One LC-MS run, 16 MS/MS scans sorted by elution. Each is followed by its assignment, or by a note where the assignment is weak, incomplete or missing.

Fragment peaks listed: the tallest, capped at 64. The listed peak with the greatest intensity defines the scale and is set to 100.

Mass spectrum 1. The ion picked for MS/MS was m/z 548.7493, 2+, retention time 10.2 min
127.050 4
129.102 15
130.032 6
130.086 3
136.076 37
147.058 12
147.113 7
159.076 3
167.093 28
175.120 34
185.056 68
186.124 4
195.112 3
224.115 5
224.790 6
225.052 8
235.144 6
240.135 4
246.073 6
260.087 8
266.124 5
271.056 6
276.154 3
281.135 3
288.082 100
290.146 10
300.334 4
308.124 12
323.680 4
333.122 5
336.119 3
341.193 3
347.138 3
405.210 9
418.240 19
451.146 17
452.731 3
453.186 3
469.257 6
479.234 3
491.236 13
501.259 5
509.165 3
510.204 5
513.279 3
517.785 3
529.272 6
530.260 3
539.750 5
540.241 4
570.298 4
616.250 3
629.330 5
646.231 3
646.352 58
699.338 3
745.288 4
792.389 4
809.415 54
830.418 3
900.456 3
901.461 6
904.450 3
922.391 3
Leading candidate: DD[Carbamidomethyl]YVEKDR - 60%
Interpreted peaks:
y1: 175.120
y2: 290.146
y3: 418.240
y5: 646.352
y5^2: 323.680
y6: 809.415
y6^2: 405.210
y7^2: 491.236
b2: 288.082
b3: 451.146
y4-18: 529.272
y4-17: 530.260
y5-17: 629.330
y6-17: 792.389
a2: 260.087
parent-18^2: 539.750
parent-17^2: 540.241
int. D[Carbamidomethyl]Y-28: 308.124
int. D[Carbamidomethyl]Y: 336.119
immonium Y: 136.076

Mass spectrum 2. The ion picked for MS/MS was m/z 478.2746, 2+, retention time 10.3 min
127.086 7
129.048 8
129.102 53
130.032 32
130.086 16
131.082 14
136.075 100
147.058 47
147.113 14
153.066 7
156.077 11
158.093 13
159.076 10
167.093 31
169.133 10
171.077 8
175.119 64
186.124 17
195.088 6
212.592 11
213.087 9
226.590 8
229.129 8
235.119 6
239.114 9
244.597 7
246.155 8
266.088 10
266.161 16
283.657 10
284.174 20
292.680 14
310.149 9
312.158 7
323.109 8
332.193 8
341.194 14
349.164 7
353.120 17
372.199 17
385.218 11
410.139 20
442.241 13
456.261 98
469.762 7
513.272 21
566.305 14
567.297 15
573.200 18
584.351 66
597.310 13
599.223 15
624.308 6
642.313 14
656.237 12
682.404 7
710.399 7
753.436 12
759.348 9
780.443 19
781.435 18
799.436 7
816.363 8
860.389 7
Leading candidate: [Carbamidomethyl]-TGRPQIAR - 60%
Interpreted peaks:
y1: 175.119
y2: 246.155
y5: 584.351
y5^2: 292.680
b1: 159.076
b3: 372.199
b5: 597.310
b6: 710.399
b7: 781.435
y1-17: 158.093
y2-17: 229.129
y7-17: 780.443
a1: 131.082
a6: 682.404
a7: 753.436
parent-17^2: 469.762

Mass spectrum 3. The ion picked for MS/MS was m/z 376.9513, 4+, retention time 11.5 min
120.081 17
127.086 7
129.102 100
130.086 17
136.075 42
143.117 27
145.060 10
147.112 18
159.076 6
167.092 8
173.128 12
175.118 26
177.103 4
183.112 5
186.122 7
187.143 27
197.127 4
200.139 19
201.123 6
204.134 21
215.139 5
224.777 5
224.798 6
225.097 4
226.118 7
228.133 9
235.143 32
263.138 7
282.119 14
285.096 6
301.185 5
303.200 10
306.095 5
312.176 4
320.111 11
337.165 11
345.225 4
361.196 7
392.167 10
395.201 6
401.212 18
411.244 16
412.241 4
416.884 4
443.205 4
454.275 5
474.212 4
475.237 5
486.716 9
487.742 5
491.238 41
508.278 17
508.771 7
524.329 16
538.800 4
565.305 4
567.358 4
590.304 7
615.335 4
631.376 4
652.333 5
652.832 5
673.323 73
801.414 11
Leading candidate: LSGGDHIH[Carbamidomethyl]AGTVVGK - 15%; LSGGDH[Carbamidomethyl]IHAGTVVGK - 15%; LSGGD[Carbamidomethyl]HIHAGTVVGK - 5%
The fragments leave the site open.
Interpreted peaks for the first candidate:
y1: 147.112
y2: 204.134
y3: 303.200
y7: 631.376
y13^2: 652.832
b2: 201.123
y1-18: 129.102
y1-17: 130.086
y2-18: 186.122
b2-18: 183.112
a2: 173.128

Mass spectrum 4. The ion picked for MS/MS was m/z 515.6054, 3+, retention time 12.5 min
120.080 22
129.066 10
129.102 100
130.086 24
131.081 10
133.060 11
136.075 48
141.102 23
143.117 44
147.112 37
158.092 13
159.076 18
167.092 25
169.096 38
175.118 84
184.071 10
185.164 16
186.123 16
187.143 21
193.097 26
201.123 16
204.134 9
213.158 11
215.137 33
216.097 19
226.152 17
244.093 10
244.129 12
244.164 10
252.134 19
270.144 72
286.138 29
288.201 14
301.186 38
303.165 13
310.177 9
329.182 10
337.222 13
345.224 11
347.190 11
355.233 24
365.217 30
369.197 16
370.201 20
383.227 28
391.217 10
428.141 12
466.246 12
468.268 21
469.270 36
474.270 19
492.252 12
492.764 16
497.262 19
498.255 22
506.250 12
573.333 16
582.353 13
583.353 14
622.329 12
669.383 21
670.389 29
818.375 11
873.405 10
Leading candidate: [Carbamidomethyl]-TKGEAGTGNVVEAVR - 35%
Interpreted peaks:
y1: 175.118
y3: 345.224
y4: 474.270
y5: 573.333
b1: 159.076
b9: 873.405
y1-17: 158.092
b2-17: 270.144
a1: 131.081

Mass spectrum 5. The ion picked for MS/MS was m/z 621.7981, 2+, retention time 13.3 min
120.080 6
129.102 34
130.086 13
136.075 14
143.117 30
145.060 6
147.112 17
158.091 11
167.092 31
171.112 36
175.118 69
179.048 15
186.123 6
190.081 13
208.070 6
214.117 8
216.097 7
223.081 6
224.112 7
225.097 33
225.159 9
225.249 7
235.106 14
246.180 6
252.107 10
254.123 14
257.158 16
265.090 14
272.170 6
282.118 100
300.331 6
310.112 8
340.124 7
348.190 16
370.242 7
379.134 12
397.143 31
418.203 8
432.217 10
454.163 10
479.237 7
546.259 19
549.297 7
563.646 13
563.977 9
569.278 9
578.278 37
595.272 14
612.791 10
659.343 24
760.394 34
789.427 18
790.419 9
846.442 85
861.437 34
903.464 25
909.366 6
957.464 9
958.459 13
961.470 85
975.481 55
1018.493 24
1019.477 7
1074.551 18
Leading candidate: SH[Carbamidomethyl]DGPFIAGER - 70%
Interpreted peaks:
y1: 175.118
y4: 432.217
y7: 789.427
y8: 846.442
y9: 961.470
y10^2: 578.278
b2: 282.118
b3: 397.143
b4: 454.163
y1-17: 158.091
y10-18^2: 569.278
b3-18: 379.134
a2: 254.123
parent-18^2: 612.791
int. H[Carbamidomethyl]D: 310.112
immonium F: 120.080

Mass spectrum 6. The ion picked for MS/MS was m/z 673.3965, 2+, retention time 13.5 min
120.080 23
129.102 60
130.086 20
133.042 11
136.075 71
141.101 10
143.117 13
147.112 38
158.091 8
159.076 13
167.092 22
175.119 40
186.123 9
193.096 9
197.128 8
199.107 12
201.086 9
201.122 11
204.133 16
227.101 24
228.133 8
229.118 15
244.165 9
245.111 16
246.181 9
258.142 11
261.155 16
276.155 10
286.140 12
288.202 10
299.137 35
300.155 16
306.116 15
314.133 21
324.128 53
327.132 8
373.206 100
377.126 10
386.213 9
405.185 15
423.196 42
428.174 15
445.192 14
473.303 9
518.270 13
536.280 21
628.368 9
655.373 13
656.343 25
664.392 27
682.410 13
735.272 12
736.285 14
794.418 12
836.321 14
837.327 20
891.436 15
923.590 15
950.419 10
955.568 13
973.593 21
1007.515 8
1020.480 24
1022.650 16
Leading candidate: EH[Carbamidomethyl]VIKPVIPEK - 40%; [Carbamidomethyl]-EHVIKPVIPEK - 20%; E[Carbamidomethyl]HVIKPVIPEK - 10%
The fragments leave the site open.
Interpreted peaks for the first candidate:
y1: 147.112
y2: 276.155
y3: 373.206
y6: 682.410
y8: 923.590
y9: 1022.650
b2: 324.128
b3: 423.196
b4: 536.280
y1-18: 129.102
y1-17: 130.086
y2-18: 258.142
b2-18: 306.116
b3-18: 405.185
b4-18: 518.270
b8-18: 955.568
parent-18^2: 664.392

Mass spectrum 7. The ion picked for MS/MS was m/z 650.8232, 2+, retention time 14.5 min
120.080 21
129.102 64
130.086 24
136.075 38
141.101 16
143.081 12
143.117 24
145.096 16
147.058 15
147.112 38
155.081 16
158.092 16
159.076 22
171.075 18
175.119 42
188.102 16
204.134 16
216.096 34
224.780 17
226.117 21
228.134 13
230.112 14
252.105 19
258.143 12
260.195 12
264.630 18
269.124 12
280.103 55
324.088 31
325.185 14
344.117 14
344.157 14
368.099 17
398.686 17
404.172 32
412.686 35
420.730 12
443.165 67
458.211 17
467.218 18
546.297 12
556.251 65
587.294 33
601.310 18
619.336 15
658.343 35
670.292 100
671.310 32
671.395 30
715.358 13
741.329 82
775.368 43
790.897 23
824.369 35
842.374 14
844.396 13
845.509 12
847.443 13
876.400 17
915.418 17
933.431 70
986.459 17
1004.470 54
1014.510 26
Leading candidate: NTAGIE[Carbamidomethyl]PEDVAK - 30%
Interpreted peaks:
y1: 147.112
y6: 658.343
y7: 844.396
y9: 1014.510
b2: 216.096
b4: 344.157
y1-18: 129.102
y1-17: 130.086
b3-18: 269.124
a2: 188.102

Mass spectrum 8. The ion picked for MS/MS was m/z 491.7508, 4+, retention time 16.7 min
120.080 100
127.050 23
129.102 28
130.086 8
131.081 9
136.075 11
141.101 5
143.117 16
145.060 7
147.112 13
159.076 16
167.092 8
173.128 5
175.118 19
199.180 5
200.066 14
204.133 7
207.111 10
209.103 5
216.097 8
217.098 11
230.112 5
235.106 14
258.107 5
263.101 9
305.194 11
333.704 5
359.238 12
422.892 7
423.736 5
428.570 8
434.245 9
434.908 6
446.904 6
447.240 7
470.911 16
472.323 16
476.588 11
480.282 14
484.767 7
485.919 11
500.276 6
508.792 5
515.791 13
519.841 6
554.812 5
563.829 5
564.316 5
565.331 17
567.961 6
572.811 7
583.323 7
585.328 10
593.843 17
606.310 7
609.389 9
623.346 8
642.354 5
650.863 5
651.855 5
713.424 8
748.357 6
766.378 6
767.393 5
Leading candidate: FDAEQAHGANSGIH[Carbamidomethyl]IALR - 35%; FDAEQAH[Carbamidomethyl]GANSGIHIALR - 20%; FDAE[Carbamidomethyl]QAHGANSGIHIALR - 5%
The fragments leave the site open.
Interpreted peaks for the first candidate:
y1: 175.118
y3: 359.238
y4: 472.323
y5^2: 333.704
y10^2: 554.812
y11^2: 583.323
y12^2: 651.855
y12^3: 434.908
y16^3: 567.961
y17^3: 606.310
b2: 263.101
a2: 235.106
immonium F: 120.080

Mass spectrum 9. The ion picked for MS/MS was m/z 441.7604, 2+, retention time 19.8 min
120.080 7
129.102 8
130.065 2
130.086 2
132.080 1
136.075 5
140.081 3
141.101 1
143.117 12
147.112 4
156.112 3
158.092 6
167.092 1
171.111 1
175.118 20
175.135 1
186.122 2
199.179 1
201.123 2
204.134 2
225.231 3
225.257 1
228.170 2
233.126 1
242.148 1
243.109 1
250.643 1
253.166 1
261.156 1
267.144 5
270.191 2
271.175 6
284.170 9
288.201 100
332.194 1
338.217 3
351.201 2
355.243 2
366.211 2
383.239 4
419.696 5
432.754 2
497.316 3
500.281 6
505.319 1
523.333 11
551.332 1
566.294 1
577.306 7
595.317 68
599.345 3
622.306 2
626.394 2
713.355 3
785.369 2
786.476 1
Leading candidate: [Formyl]-VRVPDIR - 85%
Interpreted peaks:
y1: 175.118
y2: 288.201
y4: 500.281
y4^2: 250.643
y5: 599.345
b2: 284.170
b3: 383.239
b5: 595.317
y1-17: 158.092
y2-18: 270.191
y2-17: 271.175
b2-17: 267.144
b3-17: 366.211
b5-18: 577.306
a3: 355.243
parent-18^2: 432.754

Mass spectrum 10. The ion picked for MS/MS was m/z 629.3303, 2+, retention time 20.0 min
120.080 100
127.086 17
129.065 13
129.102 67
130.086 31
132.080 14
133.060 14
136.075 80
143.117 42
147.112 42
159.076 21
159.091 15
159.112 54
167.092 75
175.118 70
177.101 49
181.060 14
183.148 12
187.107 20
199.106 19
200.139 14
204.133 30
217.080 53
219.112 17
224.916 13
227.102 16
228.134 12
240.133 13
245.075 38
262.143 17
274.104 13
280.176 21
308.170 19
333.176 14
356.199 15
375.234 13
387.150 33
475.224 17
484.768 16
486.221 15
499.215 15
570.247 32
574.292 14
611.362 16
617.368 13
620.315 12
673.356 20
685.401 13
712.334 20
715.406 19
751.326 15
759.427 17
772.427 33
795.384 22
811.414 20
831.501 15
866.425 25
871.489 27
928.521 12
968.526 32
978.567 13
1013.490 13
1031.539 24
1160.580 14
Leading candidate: PEGSQAAESLLR - 50%
Interpreted peaks:
y1: 175.118
y5: 617.368
y7: 759.427
y10: 1031.539
y11: 1160.580
b2: 227.102
b5: 499.215
b6: 570.247
a2: 199.106
parent-18^2: 620.315

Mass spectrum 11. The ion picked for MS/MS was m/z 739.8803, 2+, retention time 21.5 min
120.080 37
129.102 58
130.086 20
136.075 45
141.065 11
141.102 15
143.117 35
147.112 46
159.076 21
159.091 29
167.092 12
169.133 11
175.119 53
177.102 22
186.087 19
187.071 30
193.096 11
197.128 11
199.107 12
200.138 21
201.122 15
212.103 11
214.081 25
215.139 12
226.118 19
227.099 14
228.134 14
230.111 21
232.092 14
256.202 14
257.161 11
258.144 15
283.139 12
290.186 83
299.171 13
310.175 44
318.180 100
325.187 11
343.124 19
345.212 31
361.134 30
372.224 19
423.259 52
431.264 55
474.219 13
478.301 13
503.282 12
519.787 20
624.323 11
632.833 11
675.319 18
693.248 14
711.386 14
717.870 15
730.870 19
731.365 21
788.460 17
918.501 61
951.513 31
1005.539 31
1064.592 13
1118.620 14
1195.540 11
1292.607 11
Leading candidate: [Carbamidomethyl]-SSELSPNASAFLAK - 35%
Interpreted peaks:
y1: 147.112
y4: 478.301
y9: 918.501
y10: 1005.539
y11: 1118.620
b2: 232.092
b3: 361.134
b4: 474.219
y1-18: 129.102
y1-17: 130.086
y2-18: 200.138
y2-17: 201.122
b2-18: 214.081
b3-18: 343.124
parent-18^2: 730.870
parent-17^2: 731.365
int. ASA-18: 212.103
int. ASA: 230.111
int. PNA: 283.139
immonium F: 120.080

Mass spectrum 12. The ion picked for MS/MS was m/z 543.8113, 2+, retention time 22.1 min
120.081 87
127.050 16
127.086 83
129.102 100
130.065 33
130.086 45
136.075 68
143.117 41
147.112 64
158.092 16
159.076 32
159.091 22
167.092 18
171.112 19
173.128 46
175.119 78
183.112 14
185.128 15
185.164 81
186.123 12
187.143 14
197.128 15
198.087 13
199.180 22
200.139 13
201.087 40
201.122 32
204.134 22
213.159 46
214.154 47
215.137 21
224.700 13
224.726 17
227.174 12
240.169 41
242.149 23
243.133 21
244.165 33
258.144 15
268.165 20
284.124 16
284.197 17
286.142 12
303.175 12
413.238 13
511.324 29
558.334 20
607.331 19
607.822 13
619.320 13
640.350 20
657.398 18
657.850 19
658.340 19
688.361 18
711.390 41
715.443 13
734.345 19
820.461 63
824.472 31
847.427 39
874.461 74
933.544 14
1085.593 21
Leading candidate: LVSVED[Carbamidomethyl]IVR - 15%; LVSVE[Carbamidomethyl]DIVR - 15%
The fragments leave the site open.
Interpreted peaks for the first candidate:
y1: 175.119
y5: 688.361
y7: 874.461
b2: 213.159
y1-17: 158.092
a2: 185.164

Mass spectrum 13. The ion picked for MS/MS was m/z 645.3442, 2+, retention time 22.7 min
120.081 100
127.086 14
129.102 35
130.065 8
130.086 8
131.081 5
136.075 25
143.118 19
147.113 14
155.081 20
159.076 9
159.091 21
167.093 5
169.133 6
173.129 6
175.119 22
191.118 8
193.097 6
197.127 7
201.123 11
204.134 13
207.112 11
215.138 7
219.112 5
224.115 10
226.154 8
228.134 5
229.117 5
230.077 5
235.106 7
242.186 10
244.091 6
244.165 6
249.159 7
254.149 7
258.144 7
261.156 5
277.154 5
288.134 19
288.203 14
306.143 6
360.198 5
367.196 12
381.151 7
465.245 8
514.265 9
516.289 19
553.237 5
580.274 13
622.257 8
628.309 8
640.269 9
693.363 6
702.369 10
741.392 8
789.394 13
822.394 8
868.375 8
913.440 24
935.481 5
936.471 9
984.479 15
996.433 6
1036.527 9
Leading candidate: GPVTLELN[Deamidated]GNFK - 98%
Interpreted peaks:
y1: 147.113
y4: 465.245
y5: 580.274
y7: 822.394
y8: 935.481
y9: 1036.527
b2: 155.081
b3: 254.149
y1-18: 129.102
y1-17: 130.086
y2-17: 277.154
a2: 127.086
a3: 226.154
immonium F: 120.081

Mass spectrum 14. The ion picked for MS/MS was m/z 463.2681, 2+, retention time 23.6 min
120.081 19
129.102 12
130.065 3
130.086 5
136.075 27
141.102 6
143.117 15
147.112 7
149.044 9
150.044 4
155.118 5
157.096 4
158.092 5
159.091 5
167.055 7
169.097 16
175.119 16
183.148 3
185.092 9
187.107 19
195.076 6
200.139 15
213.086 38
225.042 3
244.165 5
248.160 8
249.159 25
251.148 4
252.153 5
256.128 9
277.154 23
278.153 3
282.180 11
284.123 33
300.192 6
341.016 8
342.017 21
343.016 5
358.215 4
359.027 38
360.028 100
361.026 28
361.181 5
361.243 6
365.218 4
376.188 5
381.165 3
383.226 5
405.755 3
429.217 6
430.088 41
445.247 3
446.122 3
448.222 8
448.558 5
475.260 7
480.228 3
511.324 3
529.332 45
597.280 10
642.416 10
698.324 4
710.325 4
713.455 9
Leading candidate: [Formyl]-SPAIPALTK - 80%; S[Formyl]PAIPALTK - 5%
The fragments leave the site open.
Interpreted peaks for the first candidate:
y1: 147.112
y2: 248.160
y3: 361.243
y5: 529.332
y6: 642.416
y7: 713.455
y8^2: 405.755
b2: 213.086
b3: 284.123
y1-18: 129.102
y1-17: 130.086
y5-18: 511.324
b2-18: 195.076
a2: 185.092
a3: 256.128
int. PAI: 282.180
int. PALT: 383.226

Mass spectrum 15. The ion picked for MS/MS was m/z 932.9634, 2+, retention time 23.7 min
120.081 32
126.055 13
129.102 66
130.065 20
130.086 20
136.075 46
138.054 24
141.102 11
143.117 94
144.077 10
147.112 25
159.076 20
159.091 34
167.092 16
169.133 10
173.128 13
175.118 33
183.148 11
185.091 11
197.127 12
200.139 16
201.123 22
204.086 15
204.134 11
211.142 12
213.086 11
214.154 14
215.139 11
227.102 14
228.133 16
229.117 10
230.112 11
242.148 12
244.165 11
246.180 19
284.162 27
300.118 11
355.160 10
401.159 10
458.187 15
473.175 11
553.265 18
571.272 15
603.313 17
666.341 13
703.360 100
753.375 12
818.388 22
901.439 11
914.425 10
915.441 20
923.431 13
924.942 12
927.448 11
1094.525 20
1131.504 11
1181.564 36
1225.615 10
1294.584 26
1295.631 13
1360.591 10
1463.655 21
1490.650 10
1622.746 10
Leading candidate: LPD[Carbamidomethyl]STLSYLDPSTGDVK - 25%; [Carbamidomethyl]-LPDSTLSYLDPSTGDVK - 10%
The fragments leave the site open.
Interpreted peaks for the first candidate:
y1: 147.112
y2: 246.180
y7: 703.360
y8: 818.388
y10: 1094.525
y11: 1181.564
b2: 211.142
b5: 571.272
y1-18: 129.102
y1-17: 130.086
b5-18: 553.265
b6-18: 666.341
b7-18: 753.375
a2: 183.148
int. DPS: 300.118
int. PD[Carbamidomethyl]ST: 458.187
immonium Y: 136.075

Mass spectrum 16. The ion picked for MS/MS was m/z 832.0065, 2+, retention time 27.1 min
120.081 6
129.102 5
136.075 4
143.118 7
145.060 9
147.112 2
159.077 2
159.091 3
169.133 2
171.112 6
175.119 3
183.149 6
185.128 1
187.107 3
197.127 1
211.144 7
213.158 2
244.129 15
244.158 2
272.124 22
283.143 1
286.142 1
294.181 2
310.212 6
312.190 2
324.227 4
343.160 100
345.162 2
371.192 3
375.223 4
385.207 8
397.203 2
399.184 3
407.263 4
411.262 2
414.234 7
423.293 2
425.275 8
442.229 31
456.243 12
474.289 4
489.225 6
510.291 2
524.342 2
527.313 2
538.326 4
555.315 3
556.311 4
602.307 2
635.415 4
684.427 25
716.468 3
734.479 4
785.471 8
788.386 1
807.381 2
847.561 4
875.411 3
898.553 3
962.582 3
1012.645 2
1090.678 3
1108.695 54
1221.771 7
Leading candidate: AVD[Carbamidomethyl]VIPLLTPIVLDK - 40%; [Carbamidomethyl]-AVDVIPLLTPIVLDK - 35%
The fragments leave the site open.
Interpreted peaks for the first candidate:
y1: 147.112
y3: 375.223
y4: 474.289
y6: 684.427
y7: 785.471
y8: 898.553
y10: 1108.695
y11: 1221.771
b2: 171.112
b3: 343.160
b4: 442.229
b5: 555.315
y1-18: 129.102
y2-18: 244.129
y10-18: 1090.678
a2: 143.118
a4: 414.234
int. IP-28: 183.149
int. IP: 211.144
int. VI: 213.158
int. VD[Carbamidomethyl]: 272.124
int. LTP-18: 294.181
int. VIP: 310.212
int. LTP: 312.190
int. IPL: 324.227
int. VD[Carbamidomethyl]V: 371.192
int. D[Carbamidomethyl]VI: 385.207
int. TPIV: 411.262
int. VIPL: 423.293
int. PLLT: 425.275
int. PLLTPI: 635.415

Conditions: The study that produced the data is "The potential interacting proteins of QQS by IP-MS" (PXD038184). Sample species: Arabidopsis thaliana. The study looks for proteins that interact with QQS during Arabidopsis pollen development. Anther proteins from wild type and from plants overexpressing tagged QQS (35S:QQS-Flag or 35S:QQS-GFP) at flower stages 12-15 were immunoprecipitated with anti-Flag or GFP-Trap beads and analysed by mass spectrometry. Sample details: material: anthers; time: flower stage 12-15; extract: immunoprecipitate. Protease for the digest: trypsin. Fragmentation by HCD; spectra measured on LTQ.